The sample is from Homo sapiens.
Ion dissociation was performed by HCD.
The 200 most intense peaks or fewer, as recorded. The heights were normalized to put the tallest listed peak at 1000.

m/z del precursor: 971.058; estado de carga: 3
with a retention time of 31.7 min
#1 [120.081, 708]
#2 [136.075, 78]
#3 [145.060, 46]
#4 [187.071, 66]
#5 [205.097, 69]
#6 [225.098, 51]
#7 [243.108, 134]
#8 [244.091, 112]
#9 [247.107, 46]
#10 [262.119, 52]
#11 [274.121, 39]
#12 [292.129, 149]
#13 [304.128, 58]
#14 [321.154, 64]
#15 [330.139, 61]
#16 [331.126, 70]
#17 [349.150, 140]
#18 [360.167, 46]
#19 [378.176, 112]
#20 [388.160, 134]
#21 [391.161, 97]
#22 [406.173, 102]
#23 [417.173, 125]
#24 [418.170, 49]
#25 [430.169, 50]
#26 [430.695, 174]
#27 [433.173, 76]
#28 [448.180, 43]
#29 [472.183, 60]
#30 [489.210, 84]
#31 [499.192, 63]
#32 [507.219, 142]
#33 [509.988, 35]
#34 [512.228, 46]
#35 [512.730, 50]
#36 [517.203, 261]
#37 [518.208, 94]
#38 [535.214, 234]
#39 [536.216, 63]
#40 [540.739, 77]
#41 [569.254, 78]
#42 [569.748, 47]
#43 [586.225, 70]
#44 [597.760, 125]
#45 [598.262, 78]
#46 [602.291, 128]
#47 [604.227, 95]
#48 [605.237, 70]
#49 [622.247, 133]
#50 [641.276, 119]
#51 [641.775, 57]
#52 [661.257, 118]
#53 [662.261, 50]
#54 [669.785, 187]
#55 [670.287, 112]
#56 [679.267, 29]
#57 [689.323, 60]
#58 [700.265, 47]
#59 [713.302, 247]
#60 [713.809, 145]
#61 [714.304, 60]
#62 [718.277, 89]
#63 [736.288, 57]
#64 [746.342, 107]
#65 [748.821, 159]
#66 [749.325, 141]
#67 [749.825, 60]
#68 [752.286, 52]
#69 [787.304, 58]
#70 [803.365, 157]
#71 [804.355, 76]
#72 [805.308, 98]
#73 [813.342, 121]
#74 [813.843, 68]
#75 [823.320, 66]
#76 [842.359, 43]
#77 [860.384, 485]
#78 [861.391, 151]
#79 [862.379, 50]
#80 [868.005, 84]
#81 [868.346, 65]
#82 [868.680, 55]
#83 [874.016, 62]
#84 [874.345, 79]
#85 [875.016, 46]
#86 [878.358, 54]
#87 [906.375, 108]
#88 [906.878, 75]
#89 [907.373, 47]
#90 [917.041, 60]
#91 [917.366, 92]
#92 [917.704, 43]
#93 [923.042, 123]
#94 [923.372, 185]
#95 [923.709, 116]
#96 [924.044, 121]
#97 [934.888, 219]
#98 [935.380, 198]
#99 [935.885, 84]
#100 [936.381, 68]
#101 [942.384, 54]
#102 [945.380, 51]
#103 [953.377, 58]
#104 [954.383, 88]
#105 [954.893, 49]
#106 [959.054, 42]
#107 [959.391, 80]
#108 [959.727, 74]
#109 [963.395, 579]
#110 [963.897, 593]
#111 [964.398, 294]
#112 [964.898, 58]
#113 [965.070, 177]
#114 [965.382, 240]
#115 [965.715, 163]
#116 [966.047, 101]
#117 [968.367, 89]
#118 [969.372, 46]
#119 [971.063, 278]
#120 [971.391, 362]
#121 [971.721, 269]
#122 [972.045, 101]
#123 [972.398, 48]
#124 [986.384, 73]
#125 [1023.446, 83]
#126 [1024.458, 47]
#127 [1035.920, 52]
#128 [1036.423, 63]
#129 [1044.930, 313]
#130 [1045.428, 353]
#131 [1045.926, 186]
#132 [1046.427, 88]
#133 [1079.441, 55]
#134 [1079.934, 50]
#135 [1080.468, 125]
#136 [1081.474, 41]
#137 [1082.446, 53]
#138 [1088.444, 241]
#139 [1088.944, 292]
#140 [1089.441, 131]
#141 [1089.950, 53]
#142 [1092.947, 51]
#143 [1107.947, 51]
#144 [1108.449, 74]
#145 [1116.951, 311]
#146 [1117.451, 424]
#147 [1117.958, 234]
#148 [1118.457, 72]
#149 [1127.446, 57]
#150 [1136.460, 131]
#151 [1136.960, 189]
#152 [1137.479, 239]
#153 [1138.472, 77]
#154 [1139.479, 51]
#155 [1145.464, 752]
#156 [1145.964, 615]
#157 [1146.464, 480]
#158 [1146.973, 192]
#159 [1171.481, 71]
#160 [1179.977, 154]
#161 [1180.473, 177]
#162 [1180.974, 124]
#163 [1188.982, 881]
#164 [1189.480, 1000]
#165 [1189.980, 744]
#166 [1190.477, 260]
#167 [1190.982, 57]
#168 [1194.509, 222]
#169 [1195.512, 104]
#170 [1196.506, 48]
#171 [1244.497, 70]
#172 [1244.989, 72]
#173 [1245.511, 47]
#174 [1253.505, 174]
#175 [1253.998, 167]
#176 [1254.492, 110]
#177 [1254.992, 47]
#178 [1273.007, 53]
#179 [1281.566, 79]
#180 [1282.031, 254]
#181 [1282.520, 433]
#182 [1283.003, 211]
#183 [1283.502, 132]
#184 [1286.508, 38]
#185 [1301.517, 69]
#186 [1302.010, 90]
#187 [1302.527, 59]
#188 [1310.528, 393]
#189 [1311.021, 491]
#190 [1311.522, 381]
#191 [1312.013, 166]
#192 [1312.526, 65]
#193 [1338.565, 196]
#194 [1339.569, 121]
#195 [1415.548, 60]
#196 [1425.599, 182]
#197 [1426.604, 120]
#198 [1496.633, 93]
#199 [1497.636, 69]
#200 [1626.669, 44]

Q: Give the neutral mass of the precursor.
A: The neutral mass is 2910.152 Da, from (m/z − 1.00728) × 3.

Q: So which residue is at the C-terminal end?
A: That is serine (S).

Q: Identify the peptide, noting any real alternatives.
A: {"SGFGGESGGSYGGGEEASGSGGGYGGGSGKSSHS": "99%"}

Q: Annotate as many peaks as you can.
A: 243.11 is y2, 330.14 is y3, 417.17 is y4, 602.29 is y6, 689.32 is y7, 746.34 is y8, 803.37 is y9, 860.38 is y10, 430.70 is y10^2, 1023.45 is y11, 512.23 is y11^2, 1080.47 is y12, 540.74 is y12^2, 1137.48 is y13, 569.25 is y13^2, 1194.51 is y14, 597.76 is y14^2, 641.28 is y15^2, 1338.57 is y16, 669.79 is y16^2, 1425.60 is y17, 713.30 is y17^2, 1496.63 is y18, 748.82 is y18^2, 813.34 is y19^2, 906.38 is y21^2, 934.89 is y22^2, 963.40 is y23^2, 1044.93 is y24^2, 1088.44 is y25^2, 1116.95 is y26^2, 1145.46 is y27^2, 1188.98 is y28^2, 1253.51 is y29^2, 1310.53 is y31^2, 874.02 is y31^3, 923.04 is y32^3, 145.06 is b2, 292.13 is b3, 349.15 is b4, 406.17 is b5, 535.21 is b6, 622.25 is b7, 679.27 is b8, 736.29 is b9, 823.32 is b10, 986.38 is b11, 225.10 is y2-18, 954.38 is y23-18^2, 1035.92 is y24-18^2, 1079.44 is y25-18^2, 1107.95 is y26-18^2, 1136.46 is y27-18^2, 1179.98 is y28-18^2, 1244.50 is y29-18^2, 1273.01 is y30-18^2, 1301.52 is y31-18^2, 274.12 is b3-18, 388.16 is b5-18, 517.20 is b6-18, 661.26 is b8-18, 718.28 is b9-18, 805.31 is b10-18, 968.37 is b11-18, 1283.00 is b31-17^2, 321.15 is a4, 378.18 is a5, 507.22 is a6, 965.38 is prec-17^3, 971.06 is prec^3, 187.07 is internal GE, 205.10 is internal GF, 244.09 is internal GGE, 262.12 is internal GFG, 331.13 is internal GGES, 391.16 is internal FGGE, 120.08 is imm. F, 136.08 is imm. Y, 512.73 is y11^2 isotope, 518.21 is b6-18 isotope, 536.22 is b6 isotope, 598.26 is y14^2 isotope, 641.78 is y15^2 isotope, 662.26 is b8-18 isotope, 670.29 is y16^2 isotope, 713.81 is y17^2 isotope, 714.30 is y17^2 2nd isotope, 749.33 is y18^2 isotope, 749.83 is y18^2 2nd isotope, 813.84 is y19^2 isotope, 861.39 is y10 isotope, 874.35 is y31^3 isotope, 906.88 is y21^2 isotope, 907.37 is y21^2 2nd isotope, 923.37 is y32^3 isotope, 923.71 is y32^3 2nd isotope, 924.04 is y32^3 3rd isotope, 963.90 is y23^2 isotope, 964.40 is y23^2 2nd isotope, 964.90 is y23^2 3rd isotope, 965.72 is prec-17^3 isotope, 966.05 is prec-17^3 2nd isotope, 969.37 is b11-18 isotope, 971.39 is prec^3 isotope, 971.72 is prec^3 2nd isotope, 1024.46 is y11 isotope, 1036.42 is y24-18^2 isotope, 1045.43 is y24^2 isotope, 1045.93 is y24^2 2nd isotope, 1046.43 is y24^2 3rd isotope, 1079.93 is y25-18^2 isotope, 1081.47 is y12 isotope, 1088.94 is y25^2 isotope, 1089.44 is y25^2 2nd isotope, 1089.95 is y25^2 3rd isotope, 1108.45 is y26-18^2 isotope, 1117.45 is y26^2 isotope, 1117.96 is y26^2 2nd isotope, 1118.46 is y26^2 3rd isotope, 1136.96 is y27-18^2 isotope, 1145.96 is y27^2 isotope, 1146.46 is y27^2 2nd isotope, 1146.97 is y27^2 3rd isotope, 1180.47 is y28-18^2 isotope, 1180.97 is y28-18^2 2nd isotope, 1189.48 is y28^2 isotope, 1189.98 is y28^2 2nd isotope, 1190.48 is y28^2 3rd isotope, 1195.51 is y14 isotope, 1196.51 is y14 2nd isotope, 1244.99 is y29-18^2 isotope, 1254.00 is y29^2 isotope, 1254.49 is y29^2 2nd isotope, 1254.99 is y29^2 3rd isotope, 1283.50 is b31-17^2 isotope, 1302.01 is y31-18^2 isotope, 1311.02 is y31^2 isotope, 1311.52 is y31^2 2nd isotope, 1312.01 is y31^2 3rd isotope, 1339.57 is y16 isotope, 1426.60 is y17 isotope, 1497.64 is y18 isotope